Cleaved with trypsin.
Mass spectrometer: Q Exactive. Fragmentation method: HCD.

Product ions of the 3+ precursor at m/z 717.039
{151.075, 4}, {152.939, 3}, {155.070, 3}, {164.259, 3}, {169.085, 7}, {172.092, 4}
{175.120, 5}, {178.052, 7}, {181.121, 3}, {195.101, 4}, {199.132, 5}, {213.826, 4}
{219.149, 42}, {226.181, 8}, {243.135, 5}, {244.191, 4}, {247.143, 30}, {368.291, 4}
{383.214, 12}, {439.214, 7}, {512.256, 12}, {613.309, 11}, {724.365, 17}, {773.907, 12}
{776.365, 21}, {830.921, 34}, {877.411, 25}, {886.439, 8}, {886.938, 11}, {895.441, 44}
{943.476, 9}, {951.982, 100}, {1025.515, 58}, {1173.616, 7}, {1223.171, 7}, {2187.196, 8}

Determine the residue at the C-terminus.
R = arginine.

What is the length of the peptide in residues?
18 amino acid residues.

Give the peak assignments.
175.120: y(1), 383.214: y(3), 512.256: y(4), 613.309: y(5), 776.365: y(6), 877.411: y(7), 439.214: y(7)++, 724.365: y(12)++, 773.907: y(13)++, 830.921: y(14)++, 895.441: y(15)++, 951.982: y(16)++, 1025.515: y(17)++, 247.143: b(2), 1173.616: b(10), 886.439: y(15)-H2O++, 886.938: y(15)-NH3++, 943.476: b(16)-H2O++, 219.149: a(2), 243.135: internal-LE

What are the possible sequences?
VFLENVIRDSVTYTEHAR
Estimated confidence: 99%

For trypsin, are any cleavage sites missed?
missed=1; after R8.